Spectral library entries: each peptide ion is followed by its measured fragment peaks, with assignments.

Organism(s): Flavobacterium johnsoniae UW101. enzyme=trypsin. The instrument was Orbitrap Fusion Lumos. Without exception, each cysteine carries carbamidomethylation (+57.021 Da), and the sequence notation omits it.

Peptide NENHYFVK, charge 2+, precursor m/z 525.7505
102.054;13.6 <Imm-E>
110.070;22.2 <Imm-H>
120.080;19.6 <Imm-F>
129.101;98.6 <y1-H2O>
130.085;68.7 <y1-NH3>
136.074;8.9 <Imm-Y>
142.267;3.9
143.117;4.8
147.112;100.0 <y1>
157.060;5.5
158.786;3.7
165.043;3.7
172.756;4.2
178.218;4.9
181.059;11.8
185.021;3.7
199.070;13.2
216.097;35.1 <a2>
219.148;5.1 <int FV-CO>
224.116;4.0
226.081;21.6 <b2-H2O>
227.065;8.8 <b2-NH3>
228.169;8.0 <y2-H2O>
235.081;4.9
237.876;3.8
238.036;4.1
244.092;37.4 <b2>
246.180;29.0 <y2>
247.143;4.2 <int FV>
247.831;4.5
250.156;3.8
252.108;16.0 <int NH>
253.025;4.9
283.143;4.8 <int YF-CO>
291.107;7.8
292.127;4.3
293.123;7.7
301.129;10.5 <int HY>
311.137;12.1 <int YF>
324.081;5.4
341.106;4.2 <b3-NH3>
347.188;12.1 <y5++>
363.139;7.9 <int ENH-H2O>
381.152;6.6 <int ENH>
386.386;4.5
387.184;6.9
389.168;18.5
391.135;9.1
393.248;24.1 <y3>
395.693;5.3 <y6-NH3++>
404.209;12.1 <y6++>
409.201;9.0
415.170;21.3 <int NHY>
433.147;4.4
451.712;8.2
459.726;16.3 <y7-H2O++>
460.160;4.2
461.139;5.4
465.209;10.4
467.198;10.8 <a4>
468.728;7.4 <y7++>
473.722;57.3
478.166;10.8 <b4-NH3>
486.736;7.2
495.193;24.5 <b4>
497.318;15.4
508.235;12.6
508.726;18.4
517.238;23.5 <precursor-NH3++>
547.265;8.9 <int HYFV>
554.197;17.3
556.310;47.9 <y4>
562.237;21.7 <int NHYF>
613.229;6.4
630.260;17.5 <a5>
641.228;19.3 <b5-NH3>
644.280;6.5
658.254;43.8 <b5>
661.302;11.1
673.273;8.9
693.368;33.7 <y5>
701.263;17.7
757.355;6.7
758.471;8.6
771.271;8.0
777.327;8.0 <a6>
787.314;5.9 <b6-H2O>
788.297;24.2 <b6-NH3>
790.384;12.7 <y6-NH3>
800.334;11.0
805.322;62.5 <b6>
807.410;38.7 <y6>
859.363;5.3
876.394;7.1 <a7>
887.362;5.9 <b7-NH3>
904.389;19.3 <b7>
920.468;10.4
921.469;13.8
936.452;11.0 <y7>
946.435;23.5
ID confidence: almost certain

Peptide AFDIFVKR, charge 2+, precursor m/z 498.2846
101.515;1.1
108.115;1.2
110.067;1.3
110.070;15.7
110.268;1.2
112.086;2.2 <Imm-R-NH3>
112.950;1.4
113.206;1.1
120.080;56.5 <Imm-F>
129.101;12.5
130.086;1.6
132.958;1.5
135.243;1.2
147.112;2.7
175.118;26.6 <y1>
178.133;3.4
191.117;78.0 <a2>
201.122;12.4 <int DI-CO>
207.897;1.5
219.112;19.9 <b2>
228.169;2.2 <int VK>
229.117;3.0 <int DI>
233.164;2.0 <int IF-CO>
235.106;3.0 <int FD-CO>
243.133;1.9
255.147;1.9
261.157;3.1 <int IF>
262.154;2.7
262.272;2.0
263.101;16.8 <int FD>
266.160;2.9
275.177;4.9 <y4++>
284.170;2.7
286.186;6.2 <y2-NH3>
303.213;6.8 <y2>
305.123;2.5
324.144;2.4
331.719;6.9 <y5++>
334.138;41.2 <b3>
342.154;2.3
350.178;1.9
352.137;3.5
370.149;4.7
376.160;3.7
376.184;6.2 <int FDI>
384.104;2.3
385.253;3.5 <y3-NH3>
389.233;7.5 <y6++>
398.446;1.8
402.280;19.1 <y3>
419.227;2.2 <a4>
429.686;2.1
445.249;7.4
447.222;2.4 <b4>
458.733;5.8
462.767;10.7 <y7++>
467.245;2.3
480.236;5.6
532.322;3.1 <y4-NH3>
549.347;70.7 <y4>
558.332;6.9
629.368;4.3
662.431;41.5 <y5>
754.452;2.6
760.432;6.5 <y6-NH3>
777.456;100.0 <y6>
792.903;1.9
924.520;6.5 <y7>
ID confidence: almost certain